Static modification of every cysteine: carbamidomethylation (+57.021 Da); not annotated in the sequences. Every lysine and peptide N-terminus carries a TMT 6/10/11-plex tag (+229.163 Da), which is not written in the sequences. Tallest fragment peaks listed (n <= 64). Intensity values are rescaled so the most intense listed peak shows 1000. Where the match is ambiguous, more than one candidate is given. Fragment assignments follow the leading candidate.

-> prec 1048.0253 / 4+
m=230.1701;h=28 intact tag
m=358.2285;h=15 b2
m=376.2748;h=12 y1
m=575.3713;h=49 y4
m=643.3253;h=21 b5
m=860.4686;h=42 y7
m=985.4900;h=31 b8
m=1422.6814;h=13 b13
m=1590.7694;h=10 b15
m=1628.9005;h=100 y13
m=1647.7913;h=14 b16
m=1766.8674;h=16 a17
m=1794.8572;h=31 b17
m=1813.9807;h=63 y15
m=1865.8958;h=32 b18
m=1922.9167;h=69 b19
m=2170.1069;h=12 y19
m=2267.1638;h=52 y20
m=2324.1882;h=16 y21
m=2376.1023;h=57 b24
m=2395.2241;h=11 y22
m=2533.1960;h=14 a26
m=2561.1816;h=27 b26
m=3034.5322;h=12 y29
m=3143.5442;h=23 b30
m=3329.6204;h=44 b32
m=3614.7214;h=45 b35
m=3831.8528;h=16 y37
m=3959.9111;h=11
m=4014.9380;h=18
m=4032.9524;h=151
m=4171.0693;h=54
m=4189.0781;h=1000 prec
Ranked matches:
  GAP[Oxidation]GDRGEP[Oxidation]GPP[Oxidation]GPAGFAGPP[Oxidation]GADGQPGAKGEP[Oxidation]GDAGAK, 35%
  other, 65%
Measured neutral mass: 4188.072 Da

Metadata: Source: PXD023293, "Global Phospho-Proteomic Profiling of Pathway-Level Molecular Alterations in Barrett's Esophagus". Sample from Homo sapiens. Sample details: material: esophageal biopsy; multiplexed: Barrett's esophagus, paired adjacent normal and non-Barrett's control biopsies. Proteolytic enzyme: trypsin. Instrument of acquisition: Q Exactive HF-X. The peak lists were processed by MaxQuant, which moves fragments of known charge to their 1+ m/z.